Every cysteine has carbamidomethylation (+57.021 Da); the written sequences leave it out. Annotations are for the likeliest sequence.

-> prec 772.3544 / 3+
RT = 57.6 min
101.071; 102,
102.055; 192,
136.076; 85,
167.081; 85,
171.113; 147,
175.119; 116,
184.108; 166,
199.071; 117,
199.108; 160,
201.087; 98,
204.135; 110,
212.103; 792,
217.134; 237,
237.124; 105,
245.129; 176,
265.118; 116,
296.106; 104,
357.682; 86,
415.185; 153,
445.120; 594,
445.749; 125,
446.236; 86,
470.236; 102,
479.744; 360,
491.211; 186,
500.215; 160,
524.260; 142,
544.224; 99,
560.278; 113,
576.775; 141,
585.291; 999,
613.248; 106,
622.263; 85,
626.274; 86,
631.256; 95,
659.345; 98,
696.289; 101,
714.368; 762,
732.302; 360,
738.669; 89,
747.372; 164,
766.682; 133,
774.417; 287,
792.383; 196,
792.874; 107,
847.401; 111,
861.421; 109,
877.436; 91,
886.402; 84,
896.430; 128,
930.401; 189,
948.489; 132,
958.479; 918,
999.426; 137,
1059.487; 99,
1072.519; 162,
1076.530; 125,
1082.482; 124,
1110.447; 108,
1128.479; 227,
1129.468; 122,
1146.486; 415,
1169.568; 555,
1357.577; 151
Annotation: 204.135 y2 | 470.236 y4 | 714.368 y6 | 357.682 y6 2+ | 861.421 y7 | 958.479 y8 | 479.744 y8 2+ | 1072.519 y9 | 1169.568 y10 | 585.291 y10 2+ | 792.383 y14 2+ | 738.669 y20 3+ | 199.108 b2 | 415.185 b4 | 544.224 b5 | 631.256 b6 | 732.302 b7 | 930.401 b9 | 1146.486 b11 | 1357.577 b13 | 576.775 y10-NH3 2+ | 613.248 b6-H2O | 999.426 b10-H2O | 1128.479 b11-H2O | 171.113 a2 | 766.682 prec-NH3 3+ | 184.108 int PN-CO | 212.103 int PN | 217.134 int PF-CO | 245.129 int PF | 626.274 int PTSEPN | 102.055 imm. E
Top candidate: TPTDESTPTSEPNPFPFHEGK
P(correct): 0.98
Close rivals: none in contention
Elemental formula: C102H147N25O37
Error: +1.0 ppm
Bonds covered: 14 of 20
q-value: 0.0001
Observed mass: 2314.041 Da
Order not shown by the fragments: T3-D4, P8-T9, S10-E11, P16-F17, H18-E19, G20-K21

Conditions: Species of origin: Rattus norvegicus. Recorded for this sample: strain: Sprague-Dawley; material: primary hippocampal neurons; extract: streptavidin pull-down of biotinylated proteins. Protease used: trypsin. Fragmented by HCD.